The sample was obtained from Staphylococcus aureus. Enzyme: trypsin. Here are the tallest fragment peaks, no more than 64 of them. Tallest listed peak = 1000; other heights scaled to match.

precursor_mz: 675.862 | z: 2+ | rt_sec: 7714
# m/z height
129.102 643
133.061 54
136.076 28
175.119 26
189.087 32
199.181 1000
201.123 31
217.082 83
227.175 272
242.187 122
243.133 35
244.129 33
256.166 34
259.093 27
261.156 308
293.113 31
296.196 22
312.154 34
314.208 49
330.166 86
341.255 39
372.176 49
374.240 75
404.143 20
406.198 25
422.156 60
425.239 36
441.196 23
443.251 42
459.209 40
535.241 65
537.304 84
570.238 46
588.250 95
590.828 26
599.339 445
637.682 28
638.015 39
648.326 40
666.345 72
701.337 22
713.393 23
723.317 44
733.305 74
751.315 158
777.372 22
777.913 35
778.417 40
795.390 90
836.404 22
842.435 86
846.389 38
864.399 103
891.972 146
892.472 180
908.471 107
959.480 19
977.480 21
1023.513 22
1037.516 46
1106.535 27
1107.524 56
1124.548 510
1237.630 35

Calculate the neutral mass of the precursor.
1349.709 Da. Working: subtract the proton mass 1.00728 from the m/z, then multiply by 2.

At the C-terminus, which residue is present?
Asparagine, symbol N.

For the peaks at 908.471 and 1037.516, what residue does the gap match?
The interval measures 129.045 and matches glutamate (E), residue mass 129.043.

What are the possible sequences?
LISELEEYIKN
Est. probability: 99%
Other possibilities: none found

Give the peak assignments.
133.061  y1
261.156  y2
374.240  y3
537.304  y4
666.345  y5
795.390  y6
908.471  y7
1037.516  y8
1124.548  y9
1237.630  y10
227.175  b2
314.208  b3
443.251  b4
977.480  b8
244.129  y2-NH3
777.372  y6-H2O
1106.535  y9-H2O
1107.524  y9-NH3
296.196  b3-H2O
425.239  b4-H2O
959.480  b8-H2O
199.181  a2
189.087  internal SE-CO
201.123  internal IS
217.082  internal SE
242.187  internal IK
243.133  internal EL
259.093  internal EE
293.113  internal EY
312.154  internal ISE-H2O
330.166  internal ISE
372.176  internal ELE
404.143  internal EEY-H2O
406.198  internal EYI
422.156  internal EEY
459.209  internal SELE
535.241  internal LEEY
136.076  immonium Y

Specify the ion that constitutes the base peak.
For m/z 199.181, the assignment is a2: the first 2 residues (LI), charge 1+, minus CO.

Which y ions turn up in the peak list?
y1, y2, y3, y4, y5, y6, y7, y8, y9 and y10.